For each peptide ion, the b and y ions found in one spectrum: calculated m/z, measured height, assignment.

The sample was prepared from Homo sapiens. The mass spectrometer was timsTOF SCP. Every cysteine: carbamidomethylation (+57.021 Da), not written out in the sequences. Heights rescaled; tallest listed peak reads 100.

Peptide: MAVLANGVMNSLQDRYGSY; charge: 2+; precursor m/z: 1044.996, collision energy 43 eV
(486.27 74) = b(5)
(600.32 50) = b(6)
(645.30 70) = y(5)
(657.34 41) = b(7)
(756.41 54) = b(8)
(888.38 34) = y(7)
(1001.47 100) = y(8)
(1088.50 32) = y(9)
(1202.54 9) = y(10)

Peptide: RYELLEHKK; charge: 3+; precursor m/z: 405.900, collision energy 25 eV
(412.27 79) = y(3)
(449.21 88) = b(3)
(535.29 100) = b(8)^2
(541.31 85) = y(4)
(562.30 59) = b(4)
(654.39 52) = y(5)

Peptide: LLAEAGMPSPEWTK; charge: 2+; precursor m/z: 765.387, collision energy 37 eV
(427.26 80) = b(4)
(498.29 87) = b(5)
(660.34 60) = y(5)
(686.35 63) = b(7)
(844.42 100) = y(7)
(975.46 55) = y(8)
(1032.48 7) = y(9)
(1103.52 46) = y(10)
(1303.60 60) = y(12)

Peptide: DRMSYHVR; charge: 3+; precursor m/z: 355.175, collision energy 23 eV
(274.19 62) = y(2)
(395.67 62) = b(6)^2
(403.18 45) = b(3)
(411.25 49) = y(3)
(490.21 69) = b(4)
(653.27 100) = b(5)
(661.34 50) = y(5)

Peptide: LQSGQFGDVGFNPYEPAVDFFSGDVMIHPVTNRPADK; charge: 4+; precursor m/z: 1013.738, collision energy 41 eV
(242.15 35) = b(2)
(386.20 46) = b(4)
(430.23 62) = y(4)
(514.26 61) = b(5)
(661.33 71) = b(6)
(718.35 49) = b(7)
(796.91 100) = y(14)^2
(825.43 41) = y(15)^2
(833.38 27) = b(8)
(868.94 79) = y(16)^2
(932.45 34) = b(9)
(989.47 34) = b(10)
(1073.52 63) = y(19)^2
(1207.10 26) = y(22)^2
(1250.58 66) = b(12)